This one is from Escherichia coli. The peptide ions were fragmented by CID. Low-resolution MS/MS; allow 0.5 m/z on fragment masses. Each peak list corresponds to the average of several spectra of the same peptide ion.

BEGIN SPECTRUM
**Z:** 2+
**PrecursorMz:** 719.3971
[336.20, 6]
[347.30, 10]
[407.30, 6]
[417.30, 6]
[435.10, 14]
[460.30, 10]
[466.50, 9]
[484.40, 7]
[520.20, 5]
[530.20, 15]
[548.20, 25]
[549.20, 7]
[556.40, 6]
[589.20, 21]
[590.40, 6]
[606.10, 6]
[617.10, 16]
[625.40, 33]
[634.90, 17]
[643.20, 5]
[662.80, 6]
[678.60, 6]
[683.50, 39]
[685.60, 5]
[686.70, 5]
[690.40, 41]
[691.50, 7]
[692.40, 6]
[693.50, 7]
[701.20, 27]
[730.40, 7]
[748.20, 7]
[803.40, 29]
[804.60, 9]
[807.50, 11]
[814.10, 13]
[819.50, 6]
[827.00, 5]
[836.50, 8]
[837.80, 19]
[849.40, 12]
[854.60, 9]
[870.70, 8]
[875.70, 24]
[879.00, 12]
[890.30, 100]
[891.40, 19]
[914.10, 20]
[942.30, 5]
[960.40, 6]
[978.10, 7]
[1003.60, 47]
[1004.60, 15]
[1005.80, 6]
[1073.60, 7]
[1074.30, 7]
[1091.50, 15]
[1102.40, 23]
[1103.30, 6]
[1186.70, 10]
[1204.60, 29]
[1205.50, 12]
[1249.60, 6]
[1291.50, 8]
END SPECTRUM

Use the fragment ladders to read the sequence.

The precursor at m/z 719.3971, charge 2+, has a neutral mass of 1436.780 Da.

y ions, from the C-terminus, starting at water plus a proton (19.018):
y? 347.30: +328.28 = residues left unassigned
y? 460.30: +113.00 = L/I
y? 589.20: +128.90 = E
y? 690.40: +101.20 = T
y? 803.40: +113.00 = L/I
y? 890.30: +86.90 = S
y? 1003.60: +113.30 = L/I
y? 1102.40: +98.80 = V
y? 1249.60: +147.20 = a mass that would fit F, or M(+15.99)
Subtract the last y ion from the whole peptide (MH+): 188.19 = possibly G + M, or S + T (order not shown)

b series (read from the N-terminus; start 1.007, a proton):
b? 336.20: +335.19 = residues left unassigned
b? 435.10: +98.90 = V
b? 548.20: +113.10 = L/I
b? 748.20: +200.00 = possibly A + E, or C + P, or L/I + S, or T + V (order not shown)
b? 849.40: +101.20 = T
b? 1091.50: +242.10 = possibly E + L/I, or K/Q + N (order not shown)
b? 1204.60: +113.10 = L/I
b? 1291.50: +86.90 = S
Gap from the last b ion to MH+ - H2O: 128.28 = K/Q

Combined: [188.19][147.20]VLSLTELLS(K/Q). These steps give only the mass of each gap. L = Leu or Ile.

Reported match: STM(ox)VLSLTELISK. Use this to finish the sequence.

188.19 = ST (calculated 188.080)
147.20 = M(ox) (calculated 147.035)
The peptide's calculated mass is 1436.780 Da.

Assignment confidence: almost certain, 99%
Marked peaks: 336.20 is b3; 347.30 is y3; 407.30 is a4; 417.30 is b4-H2O; 435.10 is b4; 460.30 is y4; 520.20 is a5; 530.20 is b5-H2O; 548.20 is b5; 549.20 is b5 iso1; 589.20 is y5; 617.10 is b6-H2O; 625.40 is y11²⁺; 690.40 is y6; 691.50 is y6 iso1; 730.40 is b7-H2O; 748.20 is b7; 803.40 is y7; 804.60 is y7 iso1; 849.40 is b8; 890.30 is y8; 891.40 is y8 iso1; 960.40 is b9-H2O; 1003.60 is y9; 1004.60 is y9 iso1; 1073.60 is b10-H2O; 1091.50 is b10; 1102.40 is y10; 1103.30 is y10 iso1; 1186.70 is b11-H2O; 1204.60 is b11; 1205.50 is b11 iso1; 1249.60 is y11; 1291.50 is b12